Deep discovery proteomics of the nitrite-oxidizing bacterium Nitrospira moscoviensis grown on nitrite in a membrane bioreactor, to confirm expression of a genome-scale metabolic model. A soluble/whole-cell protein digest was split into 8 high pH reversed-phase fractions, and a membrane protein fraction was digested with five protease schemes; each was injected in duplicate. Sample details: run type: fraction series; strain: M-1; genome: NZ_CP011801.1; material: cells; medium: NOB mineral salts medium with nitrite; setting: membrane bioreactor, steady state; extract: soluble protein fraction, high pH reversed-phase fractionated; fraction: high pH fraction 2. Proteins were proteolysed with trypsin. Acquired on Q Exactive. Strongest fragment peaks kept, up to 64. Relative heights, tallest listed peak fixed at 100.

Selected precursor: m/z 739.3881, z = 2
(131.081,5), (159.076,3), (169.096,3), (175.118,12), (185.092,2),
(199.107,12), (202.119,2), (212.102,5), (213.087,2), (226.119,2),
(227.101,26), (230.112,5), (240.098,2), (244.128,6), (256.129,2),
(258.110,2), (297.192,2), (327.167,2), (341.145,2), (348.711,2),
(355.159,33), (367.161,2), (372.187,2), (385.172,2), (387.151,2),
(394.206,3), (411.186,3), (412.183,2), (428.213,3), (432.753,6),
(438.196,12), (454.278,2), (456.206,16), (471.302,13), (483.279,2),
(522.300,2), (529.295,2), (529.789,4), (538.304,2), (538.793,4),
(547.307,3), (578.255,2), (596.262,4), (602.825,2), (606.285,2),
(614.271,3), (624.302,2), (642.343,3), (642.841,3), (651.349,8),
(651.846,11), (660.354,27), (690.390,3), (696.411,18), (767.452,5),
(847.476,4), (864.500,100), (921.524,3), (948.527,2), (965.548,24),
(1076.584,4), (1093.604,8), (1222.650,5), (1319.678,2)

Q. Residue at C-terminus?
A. The residue is arginine (R).

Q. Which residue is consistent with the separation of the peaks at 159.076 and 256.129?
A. Gap 97.053: proline (P), residue mass 97.053.

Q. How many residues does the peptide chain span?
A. Residues: 14.

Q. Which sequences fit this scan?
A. SAPEQTPAPQPAKR (confident, 99%)

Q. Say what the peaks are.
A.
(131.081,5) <a2+>, (159.076,3) <b2+>, (169.096,3) <int(AP)>, (175.118,12) <y1+>, (185.092,2) <?>,
(199.107,12) <int(TP)>, (202.119,2) <int(QT-CO)>, (212.102,5) <int(QT-H2O)>, (213.087,2) <?>, (226.119,2) <int(PQ)>,
(227.101,26) <int(PE)>, (230.112,5) <int(QT)>, (240.098,2) <int(EQ-H2O)>, (244.128,6) <?>, (256.129,2) <b3+>,
(258.110,2) <int(EQ)>, (297.192,2) <int(PAK)>, (327.167,2) <int(QTP)>, (341.145,2) <?>, (348.711,2) <?>,
(355.159,33) <int(PEQ)>, (367.161,2) <b4-H2O+>, (372.187,2) <?>, (385.172,2) <b4+>, (387.151,2) <?>,
(394.206,3) <int(PAPQ)>, (411.186,3) <?>, (412.183,2) <?>, (428.213,3) <?>, (432.753,6) <y8++>,
(438.196,12) <?>, (454.278,2) <y4-NH3+>, (456.206,16) <int(PEQT)>, (471.302,13) <y4+>, (483.279,2) <y9++>,
(522.300,2) <int(PQPAK)>, (529.295,2) <?>, (529.789,4) <?>, (538.304,2) <y10-H2O++>, (538.793,4) <y10-NH3++>,
(547.307,3) <y10++>, (578.255,2) <?>, (596.262,4) <b6-H2O+>, (602.825,2) <y11-H2O++>, (606.285,2) <?>,
(614.271,3) <b6+>, (624.302,2) <?>, (642.343,3) <?>, (642.841,3) <?>, (651.349,8) <y12-H2O++>,
(651.846,11) <y12-NH3++>, (660.354,27) <y12++>, (690.390,3) <?>, (696.411,18) <y6+>, (767.452,5) <y7+>,
(847.476,4) <y8-NH3+>, (864.500,100) <y8+>, (921.524,3) <?>, (948.527,2) <y9-NH3+>, (965.548,24) <y9+>,
(1076.584,4) <y10-NH3+>, (1093.604,8) <y10+>, (1222.650,5) <y11+>, (1319.678,2) <?>

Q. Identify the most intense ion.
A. The annotation at m/z 864.500 is y8+, which stands for the last 8 residues (PAPQPAKR), charge 1+.

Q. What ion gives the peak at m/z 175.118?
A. m/z 175.118 represents y1+, namely the last residue (R), charge 1+.

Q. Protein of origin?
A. Chlorite dismutase (cld2, A0A0K2GDB5), residues 2 to 15.

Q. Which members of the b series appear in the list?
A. b2, b3, b4 and b6.